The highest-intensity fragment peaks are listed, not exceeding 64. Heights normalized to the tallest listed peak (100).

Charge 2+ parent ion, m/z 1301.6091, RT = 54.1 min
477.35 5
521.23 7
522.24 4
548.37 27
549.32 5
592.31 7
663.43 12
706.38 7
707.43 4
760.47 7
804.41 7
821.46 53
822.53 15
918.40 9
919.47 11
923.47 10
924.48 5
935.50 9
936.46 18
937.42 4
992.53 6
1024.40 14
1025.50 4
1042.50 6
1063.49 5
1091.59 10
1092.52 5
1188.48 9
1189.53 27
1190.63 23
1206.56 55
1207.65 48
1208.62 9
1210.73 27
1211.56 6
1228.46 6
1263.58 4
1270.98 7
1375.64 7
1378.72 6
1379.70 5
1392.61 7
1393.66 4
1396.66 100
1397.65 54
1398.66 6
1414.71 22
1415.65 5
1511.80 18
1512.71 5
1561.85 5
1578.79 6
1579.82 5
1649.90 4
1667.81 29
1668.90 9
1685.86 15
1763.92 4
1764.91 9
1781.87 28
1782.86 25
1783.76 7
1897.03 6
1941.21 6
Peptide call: (+229.16)-QYANDNGVDGEWTYD(-18.01)DATK(+229.16)
Reliability: 75%
Other contenders: (+229.16)-QYANDNGVDGEWTYDD(-18.01)ATK(+229.16) 10%; (+229.16)-QYANDNGVDGEWT(-18.01)YDDATK(+229.16) 5%
Protein: Immunoglobulin G-binding protein G (spg, P06654)
Taxon: Streptococcus sp.
Precursor neutral mass: 2601.204 Da
Interpreted peaks (top candidate):
ion	m/z
y_2	477.35
y_3	548.37
y_4	663.43
y_5	760.47
y_6	923.47
y_7	1024.40
y_8	1210.73
y_10	1396.66
y_11	1511.80
y_13	1667.81
y_14	1781.87
y_15	1897.03
b_2	521.23
b_3	592.31
b_4	706.38
b_5	821.46
b_6	935.50
b_7	992.53
b_8	1091.59
b_9	1206.56
b_10	1263.58
b_11	1392.61
b_12	1578.79
y_10-H2O	1378.72
y_13-H2O	1649.90
y_14-H2O	1763.92
y_14-NH3	1764.91
b_5-NH3	804.41
b_6-NH3	918.40
b_9-H2O	1188.48
b_9-NH3	1189.53
b_11-NH3	1375.64
b_12-NH3	1561.85
a_8	1063.49
y_3 iso1	549.32
b_5 iso1	822.53
y_6 iso1	924.48
y_7 iso1	1025.50
b_8 iso1	1092.52
b_9-NH3 iso1	1190.63
b_9 iso1	1207.65
y_8 iso1	1211.56
b_11 iso1	1393.66
y_10 iso1	1397.65
y_11 iso1	1512.71
b_12 iso1	1579.82
y_13 iso1	1668.90
y_14 iso1	1782.86

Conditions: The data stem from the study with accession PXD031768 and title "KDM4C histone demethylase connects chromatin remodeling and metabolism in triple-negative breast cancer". The sample analysed here came from Homo sapiens. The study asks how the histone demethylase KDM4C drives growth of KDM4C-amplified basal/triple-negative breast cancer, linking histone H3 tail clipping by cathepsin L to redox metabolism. Recorded for this sample: extract: KDM4C chromatin immunoprecipitation (RIME). Digested with trypsin. Data were collected with CID fragmentation on LTQ Orbitrap Velos. Low-resolution MS/MS; allow 0.5 m/z on fragment masses.